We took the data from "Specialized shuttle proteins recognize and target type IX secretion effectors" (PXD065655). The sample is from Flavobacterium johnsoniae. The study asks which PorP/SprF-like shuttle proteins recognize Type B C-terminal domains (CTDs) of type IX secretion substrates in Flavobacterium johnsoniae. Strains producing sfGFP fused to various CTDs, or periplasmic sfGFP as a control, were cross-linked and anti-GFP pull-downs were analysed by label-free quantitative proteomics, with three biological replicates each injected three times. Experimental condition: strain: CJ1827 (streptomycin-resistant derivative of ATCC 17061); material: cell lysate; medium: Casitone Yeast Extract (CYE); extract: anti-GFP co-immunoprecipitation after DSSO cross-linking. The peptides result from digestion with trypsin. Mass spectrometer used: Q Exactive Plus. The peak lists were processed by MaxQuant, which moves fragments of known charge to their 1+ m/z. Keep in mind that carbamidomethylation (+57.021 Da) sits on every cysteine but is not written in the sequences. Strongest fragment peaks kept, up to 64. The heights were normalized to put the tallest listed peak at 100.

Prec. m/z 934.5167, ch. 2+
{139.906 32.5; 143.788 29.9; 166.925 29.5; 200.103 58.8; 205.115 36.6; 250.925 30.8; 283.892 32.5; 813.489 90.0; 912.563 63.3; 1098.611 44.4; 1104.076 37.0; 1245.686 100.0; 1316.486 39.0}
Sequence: AQNPVIFADVPDLSIIR 90%
Formula: C85H138N22O25
Monoisotopic mass: 1867.0203 Da
Precursor error: -0.8 ppm
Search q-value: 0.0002
Protein match: Beta-xylosidase (SAMN05444388_11732, A0A1M5VFN8)
Position in protein: 24-40
Taxon: Flavobacterium johnsoniae
Observed mass: 1867.019 Da
Residues whose order the peaks leave open: A1-Q2, N3-I6, A8-D9, P11-R17
Ion assignments: 200.103 b2; 813.489 y7; 912.563 y8; 1098.611 y10; 1245.686 y11